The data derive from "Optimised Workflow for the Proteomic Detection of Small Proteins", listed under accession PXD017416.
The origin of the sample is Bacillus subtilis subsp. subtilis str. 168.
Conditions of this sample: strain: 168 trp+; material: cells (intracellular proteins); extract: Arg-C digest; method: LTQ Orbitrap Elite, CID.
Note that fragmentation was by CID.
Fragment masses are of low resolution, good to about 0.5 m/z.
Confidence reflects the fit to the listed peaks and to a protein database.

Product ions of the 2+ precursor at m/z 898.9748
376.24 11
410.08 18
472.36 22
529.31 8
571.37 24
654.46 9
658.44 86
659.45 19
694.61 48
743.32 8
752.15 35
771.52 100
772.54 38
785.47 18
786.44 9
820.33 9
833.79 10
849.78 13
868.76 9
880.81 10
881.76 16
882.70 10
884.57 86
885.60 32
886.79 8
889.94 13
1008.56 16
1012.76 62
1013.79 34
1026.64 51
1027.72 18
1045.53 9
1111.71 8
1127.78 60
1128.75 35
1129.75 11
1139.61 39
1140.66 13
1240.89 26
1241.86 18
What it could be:
1) MYDFLDKLISVSLPR - 99%
Modified residues: none; Molecular formula: C83H133N19O23S; Theoretical neutral mass: 1795.9542 Da; Explained intensity: 88%; Backbone bonds with an ion: 11 of 14; Protein match: Large ribosomal subunit protein uL5 (rplE, P12877); Organism: Bacillus subtilis; Observed mass: 1795.935 Da; Order taken from the database: S12-R15
Marked peaks:
- 410.08: b3
- 472.36: y4
- 529.31: a4
- 571.37: y5
- 658.44: y6
- 659.45: y6 isotope
- 694.61: y12++
- 752.15: y13++
- 771.52: y7
- 772.54: y7 isotope
- 785.47: b6
- 786.44: b6 isotope
- 833.79: y14++
- 884.57: y8
- 885.60: y8 isotope
- 889.94: p-H2O++
- 1008.56: b8-H2O
- 1012.76: y9
- 1013.79: y9 isotope
- 1026.64: b8
- 1027.72: b8 isotope
- 1127.78: y10
- 1128.75: y10 isotope
- 1139.61: b9
- 1140.66: b9 isotope
- 1240.89: y11
- 1241.86: y11 isotope